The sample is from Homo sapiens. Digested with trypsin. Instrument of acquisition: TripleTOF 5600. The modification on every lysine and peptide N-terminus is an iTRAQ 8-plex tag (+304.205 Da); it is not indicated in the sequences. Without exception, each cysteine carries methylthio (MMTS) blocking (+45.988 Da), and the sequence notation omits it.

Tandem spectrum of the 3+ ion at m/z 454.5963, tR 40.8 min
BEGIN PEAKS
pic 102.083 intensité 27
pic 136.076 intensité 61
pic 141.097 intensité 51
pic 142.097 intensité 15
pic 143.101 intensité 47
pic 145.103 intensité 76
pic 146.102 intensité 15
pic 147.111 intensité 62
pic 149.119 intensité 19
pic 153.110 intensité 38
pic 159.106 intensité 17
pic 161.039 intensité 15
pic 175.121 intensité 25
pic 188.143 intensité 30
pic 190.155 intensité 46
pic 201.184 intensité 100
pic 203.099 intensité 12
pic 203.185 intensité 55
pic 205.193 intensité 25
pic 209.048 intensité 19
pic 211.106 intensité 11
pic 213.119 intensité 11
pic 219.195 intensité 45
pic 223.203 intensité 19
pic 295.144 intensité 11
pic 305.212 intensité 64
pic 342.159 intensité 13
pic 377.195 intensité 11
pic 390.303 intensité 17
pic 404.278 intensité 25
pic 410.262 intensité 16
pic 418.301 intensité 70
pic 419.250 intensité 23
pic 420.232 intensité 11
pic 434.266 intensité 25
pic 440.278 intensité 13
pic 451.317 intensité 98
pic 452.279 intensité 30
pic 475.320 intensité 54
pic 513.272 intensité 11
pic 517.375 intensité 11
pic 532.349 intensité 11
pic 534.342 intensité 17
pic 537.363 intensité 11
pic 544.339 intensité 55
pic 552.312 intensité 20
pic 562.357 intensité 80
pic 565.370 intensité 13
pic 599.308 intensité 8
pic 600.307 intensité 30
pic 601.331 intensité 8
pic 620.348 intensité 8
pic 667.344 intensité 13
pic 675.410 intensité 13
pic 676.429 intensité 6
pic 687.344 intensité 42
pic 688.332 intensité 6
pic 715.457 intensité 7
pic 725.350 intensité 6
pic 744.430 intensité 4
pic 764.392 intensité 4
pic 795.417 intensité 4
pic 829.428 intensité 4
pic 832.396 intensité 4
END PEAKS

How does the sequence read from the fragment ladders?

Precursor neutral mass is 1360.767 Da (m/z 454.5963, charge state 3+).

y ions read from the C-terminal end; the starting point is water plus a proton (19.018):
y1 451.317: +432.299 = K(+304.21)
y2 600.307: +148.990 = C(+45.99)
y3 687.344: +87.037 = S
Last y -> MH+ (whole peptide): 674.43 = an unassigned stretch

b series from the N-terminal end, starting value H+ (1.007):
b1 418.301: +417.294 = L/I with the terminal +304.21
b2 475.320: +57.019 = G
b3 562.357: +87.037 = S

From b 562.357, y 687.344 and the neutral mass: 113.08 = L/I

For the matched peptide, LGSISCK, the calculated mass is 1360.767 Da. The masses do not tell L from I, so that choice is not read from the ladders.

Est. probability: 95%
Fragment ions:
305.212  cleaved tag
390.303  a1
418.301  b1
451.317  y1
475.320  b2
544.339  b3-18
562.357  b3
600.307  y2
687.344  y3